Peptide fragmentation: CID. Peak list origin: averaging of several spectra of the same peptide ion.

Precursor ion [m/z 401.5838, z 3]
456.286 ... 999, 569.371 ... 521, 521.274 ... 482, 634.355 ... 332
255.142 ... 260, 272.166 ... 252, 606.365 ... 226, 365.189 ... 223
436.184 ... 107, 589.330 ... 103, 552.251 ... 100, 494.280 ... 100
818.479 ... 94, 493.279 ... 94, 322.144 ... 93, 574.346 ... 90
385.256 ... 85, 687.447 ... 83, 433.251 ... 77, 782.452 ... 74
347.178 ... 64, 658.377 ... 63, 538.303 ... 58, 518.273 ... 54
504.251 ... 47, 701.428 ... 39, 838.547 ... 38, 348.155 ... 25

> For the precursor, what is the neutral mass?
In daltons, 1201.730, from (m/z − 1.00728) × 3.

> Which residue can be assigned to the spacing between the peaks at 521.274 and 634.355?
gap=113.081; residue=leucine or isoleucine (L/I); residue mass=113.084

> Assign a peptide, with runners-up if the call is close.
#1 LNHVGILAIPR (0.99)

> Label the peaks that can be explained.
y_4 (456.29), y_5 (569.37), b_5 (521.27), b_6 (634.36), y_2-NH3 (255.14), y_2 (272.17), a_6 (606.37), b_3 (365.19), b_8 (818.48), a_5 (493.28), y_3 (385.26), b_3-H2O (347.18), b_5-NH3 (504.25), y_8 (838.55), b_3-NH3 (348.16)

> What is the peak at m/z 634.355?
m/z 634.355 is b_6: the first 6 residues (LNHVGI), charge 1+.

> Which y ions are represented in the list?
y2, y3, y4, y5 and y8.

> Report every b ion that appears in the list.
b3, b5, b6 and b8.

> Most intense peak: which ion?
That's y_4 at m/z 456.286, in other words the last 4 residues (AIPR), charge 1+.